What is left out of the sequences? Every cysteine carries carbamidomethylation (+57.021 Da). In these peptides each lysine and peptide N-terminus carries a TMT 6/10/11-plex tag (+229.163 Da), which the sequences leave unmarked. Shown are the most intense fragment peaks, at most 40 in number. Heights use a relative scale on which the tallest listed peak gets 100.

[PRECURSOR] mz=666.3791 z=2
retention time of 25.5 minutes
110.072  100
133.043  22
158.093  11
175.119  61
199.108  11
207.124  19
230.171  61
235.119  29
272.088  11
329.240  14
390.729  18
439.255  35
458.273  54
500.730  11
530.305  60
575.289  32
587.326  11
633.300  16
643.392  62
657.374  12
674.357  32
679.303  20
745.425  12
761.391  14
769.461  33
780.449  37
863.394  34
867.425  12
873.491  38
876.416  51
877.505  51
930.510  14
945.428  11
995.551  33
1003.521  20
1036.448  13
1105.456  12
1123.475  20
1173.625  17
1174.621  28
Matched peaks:
ion	m/z
y1	175.119
y5	587.326
y9	1003.521
b1	329.240
b5	745.425
b7	930.510
y1-NH3	158.093
prec-H2O++	657.374
intact tag	230.171
Peptide: VSLSEANVQR (90%)
Precursor error: +2.2 ppm
Share of listed intensity explained: 19%
Bonds covered: 4 of 9
Order not fixed by the main ion series: S2-E5, A6-N7, V8-Q9
Another precursor seems to contribute: DETVSDCSPHIANIGR/3 at m/z 667.33, with y5 530.305, b3 575.289, y6 643.392, b4 674.357, b5 761.391, y7 780.449, b6 876.416, y8 877.505, b7 1036.448, b8 1123.475

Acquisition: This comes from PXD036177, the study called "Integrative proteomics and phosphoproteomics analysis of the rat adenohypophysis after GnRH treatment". The sample under study is from Rattus norvegicus. Conditions of this sample: material: adenohypophysis; multiplexed conditions: negative control and GnRH (gonadorelin) treated. The sample was digested using trypsin. Spectra from Q Exactive HF, fragmentation method HCD.